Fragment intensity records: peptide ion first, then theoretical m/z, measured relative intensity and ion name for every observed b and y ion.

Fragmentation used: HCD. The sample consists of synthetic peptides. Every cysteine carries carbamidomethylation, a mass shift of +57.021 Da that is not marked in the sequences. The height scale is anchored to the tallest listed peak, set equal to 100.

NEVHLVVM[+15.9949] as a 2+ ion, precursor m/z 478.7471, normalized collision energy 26
166.053 100 = y1
692.373 61 = b6
265.122 54 = y2
791.441 51 = b7
593.304 27 = b5
713.401 18 = y6
244.093 11 = b2
480.220 10 = b4
614.333 5 = y5
343.161 3 = b3
842.444 3 = y7
346.690 2 = b6^2
364.190 2 = y3
477.274 2 = y4
396.224 1 = b7^2

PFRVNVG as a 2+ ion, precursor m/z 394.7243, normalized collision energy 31
614.341 100 = b5
691.389 90 = y6
307.674 57 = b5^2
544.320 25 = y5
401.230 14 = b3
500.298 12 = b4
175.108 9 = y2
250.653 5 = b4^2
245.128 3 = b2
357.208 3 = b6^2

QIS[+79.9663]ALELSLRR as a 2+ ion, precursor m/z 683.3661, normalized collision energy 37
175.119 100 = y1
479.296 26 = y8^2
322.714 20 = y5^2
773.463 20 = y6
644.420 18 = y5
531.336 14 = y4
443.777 12 = y7^2
886.547 11 = y7
387.235 10 = y6^2
957.584 7 = y8
242.150 6 = b2
331.220 4 = y2

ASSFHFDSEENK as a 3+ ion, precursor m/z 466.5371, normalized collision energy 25
663.784 100 = y11^2
620.267 90 = y10^2
503.217 35 = y8^2
131.081 20 = y2^2
159.076 18 = b2
868.368 15 = y7
576.751 14 = y9^2
721.300 11 = y6
261.156 10 = y2
606.273 9 = y5
1005.427 4 = y8
147.113 3 = y1
390.198 3 = y3
519.241 3 = y4

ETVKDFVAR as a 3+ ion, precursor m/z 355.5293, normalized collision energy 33
246.156 100 = y2
345.224 37 = y3
175.119 35 = y1
607.320 33 = y5
492.293 18 = y4
735.415 8 = y6
368.211 7 = y6^2
417.745 1 = y7^2

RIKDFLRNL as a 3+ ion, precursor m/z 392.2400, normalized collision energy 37
402.246 100 = y3
515.330 88 = y4
513.314 72 = b4
270.192 71 = b2
662.398 49 = y5
257.161 44 = b4^2
398.287 40 = b3
777.425 20 = y6
132.102 12 = y1
465.288 10 = b7^2
660.383 10 = b5
522.309 8 = b8^2
246.145 7 = y2
330.695 5 = b5^2
773.467 5 = b6

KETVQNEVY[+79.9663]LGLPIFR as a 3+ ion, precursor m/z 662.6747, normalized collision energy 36
532.324 100 = y4
702.430 83 = y6
1058.543 36 = y8
815.514 35 = y7
928.473 31 = b8
829.405 25 = b7
266.666 19 = y4^2
175.119 17 = y1
322.187 13 = y2
645.408 13 = y5
700.362 13 = b6
435.271 12 = y3
586.320 10 = b5
458.261 9 = b4
1171.503 8 = b9
929.461 6 = y15^2
1157.612 6 = y9
415.206 5 = b7^2
258.145 4 = b2
1341.609 4 = b11
359.193 3 = b3
350.685 2 = b6^2
293.663 1 = b5^2

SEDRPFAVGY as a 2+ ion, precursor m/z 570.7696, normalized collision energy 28
239.103 100 = y2
902.437 84 = b8
182.081 57 = y1
803.368 54 = b7
959.458 30 = b9
402.188 13 = b7^2
338.171 9 = y3
732.331 8 = b6
451.722 7 = b8^2
488.210 7 = b4
924.457 7 = y8
480.233 5 = b9^2
217.082 4 = b2
409.208 2 = y4
653.329 2 = y6
366.669 1 = b6^2

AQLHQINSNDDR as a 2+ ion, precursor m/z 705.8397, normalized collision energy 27
549.750 100 = y9^2
961.433 79 = y8
606.292 62 = y10^2
290.146 60 = y2
833.375 55 = y7
200.103 42 = b2
1098.492 40 = y9
578.305 37 = b5
720.291 32 = y6
1121.533 31 = b10
450.246 30 = b4
1211.576 24 = y10
175.119 23 = y1
691.389 23 = b6
313.187 14 = b3
1236.560 12 = b11
805.432 10 = b7

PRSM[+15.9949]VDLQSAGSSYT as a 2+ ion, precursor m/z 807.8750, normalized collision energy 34
702.324 100 = b6
283.129 64 = y2
943.467 57 = b8
815.408 53 = b7
515.753 42 = b9^2
472.237 34 = b8^2
587.297 24 = b5
1030.499 23 = b9
1101.536 22 = b10
408.208 21 = b7^2
254.161 20 = b2
1158.557 17 = b11
488.229 12 = b4
579.782 12 = b11^2
1332.621 11 = b13
120.066 9 = y1
1245.589 8 = b12
551.271 7 = b10^2
341.193 5 = b3
623.298 5 = b12^2
370.161 3 = y3
514.214 3 = y5
585.251 3 = y6
672.284 3 = y7
457.193 2 = y4

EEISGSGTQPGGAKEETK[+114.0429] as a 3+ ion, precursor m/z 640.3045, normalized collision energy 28
1030.516 100 = y9
774.368 69 = y15^2
515.762 43 = y9^2
259.092 41 = b2
730.852 35 = y14^2
830.910 25 = y16^2
261.156 15 = y1
702.342 14 = y13^2
362.203 9 = y2
372.177 9 = b3
658.826 9 = y12^2
933.464 9 = y8
876.442 6 = y7
748.384 4 = y5
459.209 3 = b4
579.791 3 = y10^2
630.315 3 = y11^2
761.331 3 = b8
819.421 3 = y6
889.390 3 = b9
620.289 2 = y4
650.312 2 = b14^2
660.284 2 = b7
895.432 2 = y17^2
1158.575 2 = y10
491.246 1 = y3
603.262 1 = b6
779.355 1 = b16^2

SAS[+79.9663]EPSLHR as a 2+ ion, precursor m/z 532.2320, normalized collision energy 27
609.347 100 = y5
738.389 25 = y6
305.177 15 = y5^2
159.076 11 = b2
175.119 8 = y1
453.197 8 = y7^2
312.178 7 = y2
512.294 6 = y4
905.388 6 = y7
326.075 4 = b3
369.698 4 = y6^2
425.262 3 = y3
455.117 1 = b4
889.345 1 = b8

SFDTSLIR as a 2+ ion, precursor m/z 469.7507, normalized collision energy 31
704.394 100 = y6
589.367 38 = y5
235.108 18 = b2
488.319 16 = y4
175.119 11 = y1
401.287 6 = y3
350.135 5 = b3
288.203 3 = y2
851.462 2 = y7